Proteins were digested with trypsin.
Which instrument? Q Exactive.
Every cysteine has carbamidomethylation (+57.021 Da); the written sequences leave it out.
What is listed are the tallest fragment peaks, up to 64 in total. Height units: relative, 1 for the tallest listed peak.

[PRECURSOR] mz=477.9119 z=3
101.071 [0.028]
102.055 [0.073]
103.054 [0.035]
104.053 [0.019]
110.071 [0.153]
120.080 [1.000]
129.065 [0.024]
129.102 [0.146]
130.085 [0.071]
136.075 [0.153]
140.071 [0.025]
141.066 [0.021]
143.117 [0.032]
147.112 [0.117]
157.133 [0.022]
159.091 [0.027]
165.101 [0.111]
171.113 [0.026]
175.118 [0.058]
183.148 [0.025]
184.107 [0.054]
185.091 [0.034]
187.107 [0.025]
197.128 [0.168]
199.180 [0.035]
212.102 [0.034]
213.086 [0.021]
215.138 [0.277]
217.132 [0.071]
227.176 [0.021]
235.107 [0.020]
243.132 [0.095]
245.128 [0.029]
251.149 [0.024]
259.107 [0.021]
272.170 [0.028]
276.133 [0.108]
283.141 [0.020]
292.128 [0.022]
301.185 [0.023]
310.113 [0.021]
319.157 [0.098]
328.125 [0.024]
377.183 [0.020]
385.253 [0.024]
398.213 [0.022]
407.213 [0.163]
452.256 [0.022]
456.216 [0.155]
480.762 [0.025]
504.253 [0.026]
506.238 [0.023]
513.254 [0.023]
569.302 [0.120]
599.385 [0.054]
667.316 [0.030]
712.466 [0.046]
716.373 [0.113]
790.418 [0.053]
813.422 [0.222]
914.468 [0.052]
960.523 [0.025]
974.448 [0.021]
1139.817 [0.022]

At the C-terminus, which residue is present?
Lysine, written K.

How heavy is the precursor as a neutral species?
Subtract 1.00728 from the m/z and multiply the result by 3: 1430.714 Da.

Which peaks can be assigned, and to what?
y1 = 147.112, y3 = 319.157, y4 = 456.216, y5 = 569.302, y6 = 716.373, y7 = 813.422, y7++ = 407.213, y8 = 914.468, b2 = 243.132, y1-H2O = 129.102, y1-NH3 = 130.085, y7-H2O++ = 398.213, y9-NH3++ = 513.254, a1 = 102.055, a2 = 215.138, internal PF-CO = 217.132, internal PF = 245.128, internal LH = 251.149, internal FQ = 276.133, internal HGD = 310.113, internal PFLHGD = 667.316, Q immonium = 101.071, H immonium = 110.071, F immonium = 120.080

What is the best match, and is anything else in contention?
ELFQTPFLHGDK
Confidence: very high, 99%

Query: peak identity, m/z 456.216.
The annotation at m/z 456.216 is y4, which stands for the last 4 residues (HGDK), charge 1+.

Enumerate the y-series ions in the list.
y1, y3, y4, y5, y6, y7 and y8.

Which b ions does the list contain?
b2.

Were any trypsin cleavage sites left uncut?
Count: 0.